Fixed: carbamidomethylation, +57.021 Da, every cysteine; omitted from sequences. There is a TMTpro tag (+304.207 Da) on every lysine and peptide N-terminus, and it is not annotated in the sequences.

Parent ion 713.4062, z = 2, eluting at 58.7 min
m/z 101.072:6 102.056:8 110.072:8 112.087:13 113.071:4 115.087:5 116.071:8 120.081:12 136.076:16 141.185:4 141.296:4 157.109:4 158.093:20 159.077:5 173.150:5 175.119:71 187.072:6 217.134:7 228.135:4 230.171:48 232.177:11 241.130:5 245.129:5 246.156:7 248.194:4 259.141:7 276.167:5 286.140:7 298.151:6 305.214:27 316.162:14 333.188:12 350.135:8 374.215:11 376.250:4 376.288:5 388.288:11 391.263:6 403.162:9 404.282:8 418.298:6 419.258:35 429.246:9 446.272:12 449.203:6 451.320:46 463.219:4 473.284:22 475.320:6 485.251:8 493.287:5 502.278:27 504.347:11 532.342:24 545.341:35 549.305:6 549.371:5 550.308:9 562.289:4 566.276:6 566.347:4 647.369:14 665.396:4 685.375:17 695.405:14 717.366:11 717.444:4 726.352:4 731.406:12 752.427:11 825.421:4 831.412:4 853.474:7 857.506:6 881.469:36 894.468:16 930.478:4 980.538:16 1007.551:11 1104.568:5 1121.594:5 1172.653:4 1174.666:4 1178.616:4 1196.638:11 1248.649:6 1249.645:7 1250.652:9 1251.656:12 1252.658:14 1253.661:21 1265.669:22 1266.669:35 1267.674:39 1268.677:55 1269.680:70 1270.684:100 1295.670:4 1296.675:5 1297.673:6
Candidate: NLYGEVIGTR (confident)
Molecular formula: C57[13C]7H105N15[15N]2O19
Monoisotopic mass: 1424.7948 Da
Bonds covered: 9 of 9
Peaks accounted for: 102.056: immonium E | 112.087: immonium R-17 | 136.076: immonium Y | 157.109: y1-18 | 158.093: y1-17 | 175.119: y1 | 259.141: y2-17 | 276.167: y2 | 286.140: internal GEV | 305.214: intact tag | 316.162: y3-17 | 333.188: y3 | 350.135: internal YGE | 391.263: a1 | 419.258: b1 | 429.246: y4-17 | 446.272: y4 | 449.203: internal YGEV | 463.219: internal LYGE | 504.347: a2 | 532.342: b2 | 545.341: y5 | 695.405: b3 | 731.406: y7 | 752.427: b4 | 853.474: a5 | 881.469: b5 | 894.468: y8 | 980.538: b6 | 1007.551: y9

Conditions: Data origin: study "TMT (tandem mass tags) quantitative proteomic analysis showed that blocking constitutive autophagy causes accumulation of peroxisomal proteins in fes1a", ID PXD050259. The sample analysed here came from Arabidopsis thaliana. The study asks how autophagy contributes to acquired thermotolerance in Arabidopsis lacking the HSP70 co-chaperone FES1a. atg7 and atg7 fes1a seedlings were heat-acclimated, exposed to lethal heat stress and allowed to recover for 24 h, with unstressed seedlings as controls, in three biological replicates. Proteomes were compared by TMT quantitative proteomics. The sample: material: seedlings; medium: MS solid medium. Proteolytic enzyme: trypsin. Note that the data were acquired on Q Exactive HF with HCD fragmentation.